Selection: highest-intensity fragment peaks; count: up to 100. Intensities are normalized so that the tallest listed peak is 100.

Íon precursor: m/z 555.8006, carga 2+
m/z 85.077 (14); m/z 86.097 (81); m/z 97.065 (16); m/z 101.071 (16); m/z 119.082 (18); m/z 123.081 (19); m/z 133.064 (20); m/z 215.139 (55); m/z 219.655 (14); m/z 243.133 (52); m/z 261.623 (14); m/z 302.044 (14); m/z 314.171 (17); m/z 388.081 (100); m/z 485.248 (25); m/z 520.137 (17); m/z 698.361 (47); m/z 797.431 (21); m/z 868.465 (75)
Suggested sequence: LEAVNVYFR
Match confidence: 99%
Other contenders: none found
PTMs: none; Formula: C52H79N13O14; Calculated mass: 1109.5869 Da; Intensity explained: 59%
Assignments:
86.097: imm L/I
215.139: a2
243.133: b2
314.171: b3
485.248: y3
698.361: y5
797.431: y6
868.465: y7

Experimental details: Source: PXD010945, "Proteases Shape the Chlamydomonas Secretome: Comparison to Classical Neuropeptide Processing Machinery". The sample under study is from Chlamydomonas reinhardtii. Protein digestion was performed with trypsin. Which instrument? Orbitrap Fusion.